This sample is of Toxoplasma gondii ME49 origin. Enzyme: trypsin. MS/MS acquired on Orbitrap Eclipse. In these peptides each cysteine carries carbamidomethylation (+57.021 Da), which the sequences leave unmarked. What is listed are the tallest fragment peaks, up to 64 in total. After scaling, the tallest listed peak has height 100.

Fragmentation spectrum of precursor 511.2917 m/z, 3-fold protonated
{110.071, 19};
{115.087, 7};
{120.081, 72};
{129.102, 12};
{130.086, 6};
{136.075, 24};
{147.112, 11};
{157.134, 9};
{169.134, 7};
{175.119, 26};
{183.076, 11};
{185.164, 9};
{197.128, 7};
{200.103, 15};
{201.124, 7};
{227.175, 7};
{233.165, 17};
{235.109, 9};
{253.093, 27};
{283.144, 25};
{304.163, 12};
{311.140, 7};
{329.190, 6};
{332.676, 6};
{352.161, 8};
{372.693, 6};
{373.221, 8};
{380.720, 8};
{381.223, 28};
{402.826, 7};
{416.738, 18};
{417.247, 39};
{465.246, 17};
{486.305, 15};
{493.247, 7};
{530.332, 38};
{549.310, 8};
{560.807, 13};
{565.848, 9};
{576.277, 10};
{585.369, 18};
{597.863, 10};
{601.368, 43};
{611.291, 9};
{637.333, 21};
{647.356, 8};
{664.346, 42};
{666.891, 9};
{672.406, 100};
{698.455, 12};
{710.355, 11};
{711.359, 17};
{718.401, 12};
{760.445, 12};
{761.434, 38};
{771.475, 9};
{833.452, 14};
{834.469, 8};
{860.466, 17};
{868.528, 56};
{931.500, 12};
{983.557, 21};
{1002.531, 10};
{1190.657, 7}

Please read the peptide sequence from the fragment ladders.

From precursor m/z 511.2917 and charge 3+, the neutral mass comes to 1530.853 Da.

From a start of water plus a proton (19.018), the y ions read from the C-terminal end:
y1 175.119: +156.101 = R
y2 304.163: +129.044 = E
y3 417.247: +113.084 = L/I
y4 530.332: +113.085 = L/I
y5 601.368: +71.036 = A
y6 672.406: +71.038 = A
y7 771.475: +99.069 = V
y8 868.528: +97.053 = P
y9 983.557: +115.029 = D
What is left from the last y ion to MH+: 548.30 = an unread stretch

With a proton (1.007) as the starting point, the b ladder from the N-terminus reads:
b2 200.103: +199.096 = a gap that could be A + Q
b? 549.310: +349.207 = an unread stretch
b? 664.346: +115.036 = D
b? 860.466: +196.120 = a gap that could be P + V
b? 931.500: +71.034 = A
b? 1002.531: +71.031 = A

So far the sequence reads [gap 199.096][gap 349.207]DPVAALLER, with masses in place of the unread parts. Read L as L or I.

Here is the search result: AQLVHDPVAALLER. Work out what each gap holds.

199.096: AQ, 199.096 by calculation
349.207: LVH, 349.211 by calculation
Peptide mass: 1530.852 Da (calculated).

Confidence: confident, 99%
Marked peaks: y1 (175.119), y2 (304.163), y3 (417.247), y4 (530.332), y5 (601.368), y6 (672.406), y7 (771.475), y8 (868.528), y9 (983.557), y10++ (560.807), y12++ (666.891), b2 (200.103), b5 (549.310), b6 (664.346), b6++ (332.676), b8 (860.466), b9 (931.500), b10 (1002.531), b2-NH3 (183.076), b7-NH3++ (372.693), internal-PV-CO (169.134), internal-PV (197.128), internal-LL (227.175), internal-HD (253.093), internal-VHD (352.161), internal-LVHD (465.246), H immonium (110.071)